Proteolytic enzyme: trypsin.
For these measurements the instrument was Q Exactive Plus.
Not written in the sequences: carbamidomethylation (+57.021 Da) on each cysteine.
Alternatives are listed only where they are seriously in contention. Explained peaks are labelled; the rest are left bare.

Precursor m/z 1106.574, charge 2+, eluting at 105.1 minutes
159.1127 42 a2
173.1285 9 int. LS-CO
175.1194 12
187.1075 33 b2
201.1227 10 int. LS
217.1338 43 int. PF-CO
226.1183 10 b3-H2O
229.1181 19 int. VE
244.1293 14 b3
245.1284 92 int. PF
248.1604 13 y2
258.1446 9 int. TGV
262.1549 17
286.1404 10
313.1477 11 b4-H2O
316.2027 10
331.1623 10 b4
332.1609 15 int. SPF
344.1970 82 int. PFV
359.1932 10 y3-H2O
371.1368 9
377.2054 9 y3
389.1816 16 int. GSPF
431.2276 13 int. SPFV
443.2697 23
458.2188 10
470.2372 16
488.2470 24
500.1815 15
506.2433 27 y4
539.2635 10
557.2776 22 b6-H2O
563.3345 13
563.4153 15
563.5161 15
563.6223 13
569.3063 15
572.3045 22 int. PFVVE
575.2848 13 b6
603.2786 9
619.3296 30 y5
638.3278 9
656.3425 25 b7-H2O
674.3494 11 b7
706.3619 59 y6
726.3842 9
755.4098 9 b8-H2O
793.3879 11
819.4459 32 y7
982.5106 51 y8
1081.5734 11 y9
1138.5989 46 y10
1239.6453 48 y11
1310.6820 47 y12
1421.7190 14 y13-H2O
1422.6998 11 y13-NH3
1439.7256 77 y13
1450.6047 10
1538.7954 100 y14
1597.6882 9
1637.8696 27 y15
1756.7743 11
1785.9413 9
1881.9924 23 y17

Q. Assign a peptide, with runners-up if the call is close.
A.
#1 SVGSPFVVEATGVYLSLEETK (confidence 99%)

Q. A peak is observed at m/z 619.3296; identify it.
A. For m/z 619.3296, the assignment is y5: the last 5 residues (LEETK), charge 1+.

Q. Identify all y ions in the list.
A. y2, y3, y4, y5, y6, y7, y8, y9, y10, y11, y12, y13, y14, y15 and y17.

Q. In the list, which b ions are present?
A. b2, b3, b4, b6 and b7.